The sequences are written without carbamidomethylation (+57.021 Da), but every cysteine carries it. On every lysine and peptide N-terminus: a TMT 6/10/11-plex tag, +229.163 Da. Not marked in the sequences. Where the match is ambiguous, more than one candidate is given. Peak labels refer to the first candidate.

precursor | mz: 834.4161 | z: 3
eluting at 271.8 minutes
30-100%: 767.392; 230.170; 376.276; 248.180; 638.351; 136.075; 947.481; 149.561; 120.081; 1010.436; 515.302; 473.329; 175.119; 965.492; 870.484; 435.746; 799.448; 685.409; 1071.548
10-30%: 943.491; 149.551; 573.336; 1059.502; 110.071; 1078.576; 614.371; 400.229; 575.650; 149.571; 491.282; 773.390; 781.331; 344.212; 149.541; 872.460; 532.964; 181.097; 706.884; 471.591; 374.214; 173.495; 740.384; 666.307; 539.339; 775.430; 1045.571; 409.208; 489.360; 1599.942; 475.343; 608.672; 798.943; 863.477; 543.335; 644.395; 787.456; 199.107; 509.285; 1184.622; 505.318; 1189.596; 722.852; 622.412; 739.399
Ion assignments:
* 175.119 = y1
* 666.307 = y5
* 781.331 = y6
* 1010.436 = y8
* 344.212 = b1
* 491.282 = b2
* 638.351 = b3
* 767.392 = b4
* 965.492 = b6
* 1078.576 = b7
* 947.481 = b6-18
* 739.399 = a4
* 120.081 = imm(F)
* 230.170 = intact tag
Match: NFFEPTLLSNVTQDMLCSR [0.99]
Calculated monoisotopic mass: 2500.2293 Da | Mass error: -1.1 ppm | Share of listed intensity explained: 32% | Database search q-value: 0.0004 | Precursor neutral mass: 2500.226 Da

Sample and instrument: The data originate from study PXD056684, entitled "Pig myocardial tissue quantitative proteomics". Derived from Sus scrofa domesticus. Digested with trypsin. Setup: Orbitrap Fusion, HCD.